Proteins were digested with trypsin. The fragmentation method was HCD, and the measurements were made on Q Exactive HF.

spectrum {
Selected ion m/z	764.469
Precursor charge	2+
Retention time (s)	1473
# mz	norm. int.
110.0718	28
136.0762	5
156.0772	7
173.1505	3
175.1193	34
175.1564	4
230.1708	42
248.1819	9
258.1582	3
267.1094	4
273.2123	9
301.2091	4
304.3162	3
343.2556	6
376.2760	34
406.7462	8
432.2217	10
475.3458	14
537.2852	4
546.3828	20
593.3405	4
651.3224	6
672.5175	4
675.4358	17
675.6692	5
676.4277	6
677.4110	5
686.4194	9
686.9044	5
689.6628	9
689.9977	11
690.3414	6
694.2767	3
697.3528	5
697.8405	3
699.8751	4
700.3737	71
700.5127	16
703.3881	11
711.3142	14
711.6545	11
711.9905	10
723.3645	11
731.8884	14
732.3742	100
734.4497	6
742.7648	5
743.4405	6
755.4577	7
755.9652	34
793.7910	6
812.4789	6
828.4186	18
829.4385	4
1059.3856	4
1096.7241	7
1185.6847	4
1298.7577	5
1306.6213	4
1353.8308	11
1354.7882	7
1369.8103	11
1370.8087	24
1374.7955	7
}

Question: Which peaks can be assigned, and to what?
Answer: y1 +R 175.12, y3 +QE 432.22, y7 828.42, y8 +K[TMT6plex] 1185.68, y8++ 593.34, b1 +[TMT6plex]-L 343.26, b2 +K[TMT6plex] 700.51, b6 1096.72, b8 +QE 1353.83, b8++ 677.41, a2 672.52, prec-H2O++ 755.46, prec-NH3++ 755.97, whole tag 230.17

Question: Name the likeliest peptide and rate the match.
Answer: [TMT6plex]-LK[TMT6plex]PLGEQER (confidence 95%)

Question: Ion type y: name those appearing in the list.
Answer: y1, y3, y7 and y8.

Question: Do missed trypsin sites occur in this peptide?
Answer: Missed sites: 0.

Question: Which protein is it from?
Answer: Thimet oligopeptidase (Thop1, P24155), residues 302 to 310.